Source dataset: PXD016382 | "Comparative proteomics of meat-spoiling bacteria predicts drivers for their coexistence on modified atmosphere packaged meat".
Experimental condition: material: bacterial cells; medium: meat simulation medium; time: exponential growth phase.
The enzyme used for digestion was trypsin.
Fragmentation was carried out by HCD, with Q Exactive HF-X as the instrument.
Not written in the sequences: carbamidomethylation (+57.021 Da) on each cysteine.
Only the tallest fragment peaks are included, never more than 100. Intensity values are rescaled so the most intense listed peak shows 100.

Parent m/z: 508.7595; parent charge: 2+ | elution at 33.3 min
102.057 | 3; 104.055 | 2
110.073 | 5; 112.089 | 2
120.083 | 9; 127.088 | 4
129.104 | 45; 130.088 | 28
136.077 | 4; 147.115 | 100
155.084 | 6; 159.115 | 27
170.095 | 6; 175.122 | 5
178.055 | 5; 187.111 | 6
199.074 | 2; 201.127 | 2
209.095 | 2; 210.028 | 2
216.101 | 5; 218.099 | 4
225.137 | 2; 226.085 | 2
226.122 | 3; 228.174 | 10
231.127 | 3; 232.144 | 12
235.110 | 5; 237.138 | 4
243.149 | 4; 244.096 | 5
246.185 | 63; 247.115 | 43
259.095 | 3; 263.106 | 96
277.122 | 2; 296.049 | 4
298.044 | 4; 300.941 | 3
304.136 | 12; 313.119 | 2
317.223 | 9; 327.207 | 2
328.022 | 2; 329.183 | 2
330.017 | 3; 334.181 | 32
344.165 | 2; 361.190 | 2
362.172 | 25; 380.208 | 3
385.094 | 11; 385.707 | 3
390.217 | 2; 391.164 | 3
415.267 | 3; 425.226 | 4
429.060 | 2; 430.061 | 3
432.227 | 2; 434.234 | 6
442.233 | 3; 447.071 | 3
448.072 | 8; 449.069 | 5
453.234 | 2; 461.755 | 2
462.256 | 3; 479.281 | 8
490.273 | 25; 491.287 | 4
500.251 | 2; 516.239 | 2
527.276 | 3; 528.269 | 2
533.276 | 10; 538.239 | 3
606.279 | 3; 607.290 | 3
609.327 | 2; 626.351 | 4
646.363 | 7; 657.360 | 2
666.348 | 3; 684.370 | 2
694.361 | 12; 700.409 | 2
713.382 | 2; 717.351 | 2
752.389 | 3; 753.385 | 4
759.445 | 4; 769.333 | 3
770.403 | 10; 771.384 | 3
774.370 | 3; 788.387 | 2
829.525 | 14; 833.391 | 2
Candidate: NKHVFSGPM (prob. 98%)
PTMs: none
Calculated monoisotopic mass: 1015.4909 Da
Error: +13.3 ppm
Explained intensity: 16%
Source protein: CDP-diacylglycerol--glycerol-3-phosphate 3-phosphatidyltransferase (pgsA, A0AAW9JSP7)
Residues: 184-192
Measured neutral mass: 1015.504 Da
Residues whose order the peaks leave open: N1-K2
Peak identities: 104.055 -> M immonium, 110.073 -> H immonium, 120.083 -> F immonium, 225.137 -> b2-H2O, 226.122 -> b2-NH3, 243.149 -> b2, 247.115 -> y2, 304.136 -> y3, 380.208 -> b3, 385.707 -> b7++, 425.226 -> b8-H2O++, 434.234 -> b8++, 462.256 -> b4-NH3, 479.281 -> b4, 500.251 -> precursor-NH3++, 538.239 -> y5, 609.327 -> b5-NH3, 626.351 -> b5, 713.382 -> b6, 752.389 -> b7-H2O, 753.385 -> b7-NH3, 770.403 -> b7, 774.370 -> y7